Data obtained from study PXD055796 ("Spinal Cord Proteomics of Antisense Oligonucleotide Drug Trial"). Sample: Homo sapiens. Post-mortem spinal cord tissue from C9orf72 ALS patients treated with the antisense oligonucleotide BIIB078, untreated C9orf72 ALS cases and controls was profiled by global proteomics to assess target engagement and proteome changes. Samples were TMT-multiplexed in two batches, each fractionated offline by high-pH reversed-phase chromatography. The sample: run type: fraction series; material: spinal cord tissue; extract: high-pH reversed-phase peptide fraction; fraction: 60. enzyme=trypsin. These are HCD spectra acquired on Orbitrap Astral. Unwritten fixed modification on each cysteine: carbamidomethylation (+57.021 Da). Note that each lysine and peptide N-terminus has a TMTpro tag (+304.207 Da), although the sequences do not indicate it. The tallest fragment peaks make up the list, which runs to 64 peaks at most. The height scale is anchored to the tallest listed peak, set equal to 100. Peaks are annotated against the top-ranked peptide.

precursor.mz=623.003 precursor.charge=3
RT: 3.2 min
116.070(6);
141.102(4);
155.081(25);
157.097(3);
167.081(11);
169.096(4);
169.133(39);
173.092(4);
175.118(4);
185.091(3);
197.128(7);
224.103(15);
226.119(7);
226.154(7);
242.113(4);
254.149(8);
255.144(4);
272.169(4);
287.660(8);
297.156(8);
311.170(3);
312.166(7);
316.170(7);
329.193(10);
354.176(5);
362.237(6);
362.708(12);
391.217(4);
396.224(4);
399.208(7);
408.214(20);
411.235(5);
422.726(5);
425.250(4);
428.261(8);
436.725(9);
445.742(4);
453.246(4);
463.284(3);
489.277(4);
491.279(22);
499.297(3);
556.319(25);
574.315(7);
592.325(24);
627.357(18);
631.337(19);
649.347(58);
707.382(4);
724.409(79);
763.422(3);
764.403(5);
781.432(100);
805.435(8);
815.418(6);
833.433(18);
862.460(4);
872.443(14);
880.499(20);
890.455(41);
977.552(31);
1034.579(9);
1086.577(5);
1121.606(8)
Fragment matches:
175.118,y1 +R
272.169,y2 +P
329.193,y3 +G
428.261,y4 +V
499.297,y5 +A
556.319,y6 +G
627.357,y7 +A
724.409,y8 +P
362.708,y8++
781.432,y9 +G
391.217,y9++
880.499,y10 +V
977.552,y11 +P
489.277,y11++
1034.579,y12 +G
1121.606,y13 +S
362.237,b1 +G
491.279,b2 +E
592.325,b3 +T
649.347,b4 +G
833.433,b6 +PS
890.455,b7 +G
1086.577,b9 +PV
255.144,y2-NH3
312.166,y3-NH3
411.235,y4-NH3
707.382,y8-NH3
764.403,y9-NH3
574.315,b3-H2O
631.337,b4-H2O
815.418,b6-H2O
872.443,b7-H2O
463.284,a2
805.435,a6
862.460,a7
141.102,int(PA-CO)
155.081,int(GP)
157.097,int(VG)
167.081,int(PS-H2O)
169.096,int(PA)
169.133,int(PV-CO)
185.091,int(PS)
197.128,int(PV)
224.103,int(GPS-H2O)
226.119,int(GPA)
242.113,int(GPS)
254.149,int(GPV)
297.156,int(PAGA)
311.170,int(GPVG)
396.224,int(PAGAV)
453.246,int(PAGAVG)
Assignment: GETGPSGPVGPAGAVGPR
Confidence in the match: confident, 99%
Other possibilities: none close
Molecular formula: C74[13C]7H132N22[15N]2O26 | Theoretical neutral mass: 1865.9920 Da | Bond coverage: 17 of 17 | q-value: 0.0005 | Species: Homo sapiens | Neutral mass: 1865.987 Da